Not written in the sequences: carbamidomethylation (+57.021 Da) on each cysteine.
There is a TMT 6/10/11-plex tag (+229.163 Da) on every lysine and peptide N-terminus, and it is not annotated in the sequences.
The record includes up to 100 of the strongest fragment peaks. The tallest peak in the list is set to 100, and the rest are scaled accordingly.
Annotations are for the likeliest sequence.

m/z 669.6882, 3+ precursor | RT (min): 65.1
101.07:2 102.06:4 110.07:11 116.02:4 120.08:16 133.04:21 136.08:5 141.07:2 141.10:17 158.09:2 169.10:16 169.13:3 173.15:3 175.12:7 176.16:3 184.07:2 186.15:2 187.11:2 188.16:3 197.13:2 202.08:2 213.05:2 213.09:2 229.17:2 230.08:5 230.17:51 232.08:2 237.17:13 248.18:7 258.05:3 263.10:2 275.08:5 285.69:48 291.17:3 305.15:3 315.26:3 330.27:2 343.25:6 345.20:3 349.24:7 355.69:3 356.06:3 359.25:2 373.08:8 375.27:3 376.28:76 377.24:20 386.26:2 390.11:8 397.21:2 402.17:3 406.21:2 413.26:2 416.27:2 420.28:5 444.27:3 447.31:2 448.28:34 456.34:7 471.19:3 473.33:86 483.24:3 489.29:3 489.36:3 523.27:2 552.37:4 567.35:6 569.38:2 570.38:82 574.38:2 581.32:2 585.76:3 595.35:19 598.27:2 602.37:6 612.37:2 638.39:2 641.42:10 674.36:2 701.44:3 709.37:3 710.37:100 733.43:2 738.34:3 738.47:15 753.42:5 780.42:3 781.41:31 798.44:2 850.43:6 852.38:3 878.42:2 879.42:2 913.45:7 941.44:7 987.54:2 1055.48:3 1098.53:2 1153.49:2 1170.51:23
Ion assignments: 376.28 is y1 +K, 473.33 is y2 +P, 237.17 is y2²⁺, 570.38 is y3 +P, 285.69 is y3²⁺, 641.42 is y4 +A, 738.47 is y5 +P, 377.24 is b1 +F, 448.28 is b2 +A, 595.35 is b3 +F, 710.37 is b4 +D, 781.41 is b5 +A, 941.44 is b6 +C, 1055.48 is b7 +N, 1170.51 is b8 +D, 359.25 is y1-NH3, 552.37 is y3-H2O, 1153.49 is b8-NH3, 349.24 is a1, 420.28 is a2, 567.35 is a3, 753.42 is a5, 913.45 is a6, 141.10 is int PA-CO, 169.10 is int PA, 169.13 is int VP-CO, 197.13 is int VP, 202.08 is int ND-CO, 230.08 is int ND, 232.08 is int AC, 263.10 is int FD, 275.08 is int CN, 390.11 is int CND, 120.08 is imm F, 133.04 is imm C(cam), 230.17 is whole tag
Putative peptide: FAFDACNDVPAPPK
Reliability: 0.99
Molecular formula: C86[13C]8H141N19[15N]2O25S | Precursor error: +4.5 ppm | Share of listed intensity explained: 79% | Measured neutral mass: 2006.043 Da | Residues the ladder does not order: none

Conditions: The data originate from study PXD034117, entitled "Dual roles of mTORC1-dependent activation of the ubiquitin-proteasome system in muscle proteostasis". The analysed material came from Mus musculus. The sample: material: skeletal muscle. The digestion used trypsin. Acquisition was done on Q Exactive HF.